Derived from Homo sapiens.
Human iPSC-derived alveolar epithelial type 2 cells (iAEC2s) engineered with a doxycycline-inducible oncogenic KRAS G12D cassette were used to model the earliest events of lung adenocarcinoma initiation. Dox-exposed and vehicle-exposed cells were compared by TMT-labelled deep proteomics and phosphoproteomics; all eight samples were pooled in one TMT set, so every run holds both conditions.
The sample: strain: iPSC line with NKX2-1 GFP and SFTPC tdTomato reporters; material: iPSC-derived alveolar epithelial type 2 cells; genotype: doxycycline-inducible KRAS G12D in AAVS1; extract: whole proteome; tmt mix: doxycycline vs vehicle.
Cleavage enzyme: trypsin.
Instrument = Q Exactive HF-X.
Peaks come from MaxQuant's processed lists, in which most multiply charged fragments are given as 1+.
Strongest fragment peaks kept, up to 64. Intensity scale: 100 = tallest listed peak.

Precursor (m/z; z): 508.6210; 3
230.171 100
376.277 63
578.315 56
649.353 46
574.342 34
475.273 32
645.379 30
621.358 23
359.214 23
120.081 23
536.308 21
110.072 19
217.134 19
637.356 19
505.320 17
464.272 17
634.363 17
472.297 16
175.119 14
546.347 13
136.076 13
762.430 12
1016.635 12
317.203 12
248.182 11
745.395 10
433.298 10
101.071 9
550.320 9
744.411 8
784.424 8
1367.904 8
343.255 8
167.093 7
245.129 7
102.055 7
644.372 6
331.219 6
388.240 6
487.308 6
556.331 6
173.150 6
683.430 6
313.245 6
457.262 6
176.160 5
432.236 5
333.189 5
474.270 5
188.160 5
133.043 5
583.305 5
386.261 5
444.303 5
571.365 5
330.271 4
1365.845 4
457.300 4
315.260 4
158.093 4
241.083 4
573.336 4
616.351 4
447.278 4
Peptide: [TMT6plex]-SFNALQEEK[TMT6plex] (confidence 0.99)
Chemical formula: C62[13C]8H112N14[15N]2O21
Calculated monoisotopic mass: 1522.8397 Da
Precursor mass error: +1.0 ppm
Source protein: Golgin subfamily B member 1 (GOLGB1, Q14789)
Position in protein: 2589-2597
Protein's organism: Homo sapiens
Order taken from the database: none
Annotated peaks: 101.07: immonium Q | 102.06: immonium E | 120.08: immonium F | 230.17: cleaved tag | 317.20: b1 | 376.28: y1 | 464.27: b2 | 487.31: y2-H2O | 505.32: y2 | 550.32: a3 | 578.32: b3 | 616.35: y3-H2O | 621.36: a4 | 634.36: y3 | 649.35: b4 | 744.41: y4-H2O | 762.43: b5